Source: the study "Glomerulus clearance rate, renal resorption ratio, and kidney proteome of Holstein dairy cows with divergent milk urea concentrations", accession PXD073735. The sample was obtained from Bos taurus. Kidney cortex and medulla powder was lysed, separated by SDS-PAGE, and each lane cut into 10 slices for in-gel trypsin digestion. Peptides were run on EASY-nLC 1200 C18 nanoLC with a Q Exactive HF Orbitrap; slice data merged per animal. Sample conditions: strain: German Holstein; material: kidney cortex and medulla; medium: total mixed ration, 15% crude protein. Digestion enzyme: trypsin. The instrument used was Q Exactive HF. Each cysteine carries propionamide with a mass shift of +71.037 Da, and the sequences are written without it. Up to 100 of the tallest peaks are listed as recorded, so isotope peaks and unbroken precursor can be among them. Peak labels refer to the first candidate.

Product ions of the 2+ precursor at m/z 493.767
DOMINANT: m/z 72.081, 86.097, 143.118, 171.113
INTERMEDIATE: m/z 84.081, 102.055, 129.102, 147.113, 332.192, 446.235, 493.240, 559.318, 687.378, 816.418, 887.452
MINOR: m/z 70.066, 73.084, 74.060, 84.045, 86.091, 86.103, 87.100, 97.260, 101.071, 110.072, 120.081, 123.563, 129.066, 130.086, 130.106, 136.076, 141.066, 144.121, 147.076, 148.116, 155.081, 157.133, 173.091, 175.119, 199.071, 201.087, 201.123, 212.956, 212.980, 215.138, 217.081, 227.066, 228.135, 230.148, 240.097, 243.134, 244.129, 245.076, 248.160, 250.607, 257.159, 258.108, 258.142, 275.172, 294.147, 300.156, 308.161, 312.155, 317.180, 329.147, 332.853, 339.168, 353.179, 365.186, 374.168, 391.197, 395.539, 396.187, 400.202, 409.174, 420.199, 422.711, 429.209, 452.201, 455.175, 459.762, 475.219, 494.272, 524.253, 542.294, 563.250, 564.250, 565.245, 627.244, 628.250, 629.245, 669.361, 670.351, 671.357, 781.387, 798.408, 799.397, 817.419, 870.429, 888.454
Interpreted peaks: 72.081 imm. V, 86.097 imm. L/I, 143.118 a2, 171.113 b2, 129.102 y1-H2O, 816.418 y7, 147.113 y1, 559.318 y5, 446.235 y4, 887.452 y8, 687.378 y6, 102.055 imm. E, 84.081 imm. K-NH3, 332.192 y3, 84.045 imm. E-H2O, 670.351 y6-NH3, 201.087 AE internal, 240.097 EQ-H2O internal, 130.086 y1-NH3, 817.419 y7 13C, 87.100 imm. L/I 13C, 173.091 AE-CO internal, 101.071 imm. Q, 798.408 y7-H2O, 429.209 y4-NH3, 258.108 EQ internal, 799.397 y7-NH3, 300.156 b3, 329.147 AEQ internal, 542.294 y5-NH3, 130.106 y1-H2O 13C, 258.142 y2-NH3, 888.454 y8 13C, 257.159 y2-H2O, 870.429 y8-NH3, 400.202 y7-NH3++, 671.357 y6-NH3 13C, 228.135 LN internal, 73.084 imm. V 13C, 148.116 y1 13C, 144.121 a2 13C, 275.172 y2
Peptide candidates: {"VAEQLNGQK": "high"}
Share of listed intensity explained: 75%; Bonds covered: 8 of 8; Precursor neutral mass: 985.519 Da